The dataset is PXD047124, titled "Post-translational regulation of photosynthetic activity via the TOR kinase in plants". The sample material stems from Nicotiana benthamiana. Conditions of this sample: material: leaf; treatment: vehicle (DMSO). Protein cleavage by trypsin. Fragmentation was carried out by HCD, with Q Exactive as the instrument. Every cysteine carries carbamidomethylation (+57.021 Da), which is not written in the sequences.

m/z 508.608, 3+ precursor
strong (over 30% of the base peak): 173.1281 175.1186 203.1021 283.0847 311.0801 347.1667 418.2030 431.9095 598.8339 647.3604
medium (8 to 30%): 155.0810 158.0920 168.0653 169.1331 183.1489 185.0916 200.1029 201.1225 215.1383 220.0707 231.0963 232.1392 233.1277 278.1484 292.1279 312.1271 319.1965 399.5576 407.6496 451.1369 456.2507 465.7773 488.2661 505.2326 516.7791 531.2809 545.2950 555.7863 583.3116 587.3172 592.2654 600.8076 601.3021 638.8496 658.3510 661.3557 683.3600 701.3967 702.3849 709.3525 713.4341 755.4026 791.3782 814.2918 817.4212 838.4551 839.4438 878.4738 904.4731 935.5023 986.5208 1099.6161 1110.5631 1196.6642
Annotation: 319.1965 y3 +ATK | 531.2809 y5 +PD | 986.5208 y9 | 1099.6161 y10 +L | 1196.6642 y11 +P | 598.8339 y11^2 | 399.5576 y11^3 | 647.3604 y12^2 +P | 431.9095 y12^3 | 231.0963 b2 +TE | 638.8496 y12-NH3^2 | 488.2661 b9-H2O^2 | 203.1021 a2
Candidate sequences: {"TEPPLEGRLPDATK": "fairly confident, 90%"}
PTMs: none
Elemental formula: C66H110N18O23
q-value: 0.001
Neutral mass: 1522.802 Da
Order not fixed by the main ion series: T1-E2, E6-L9, P10-D11, A12-K14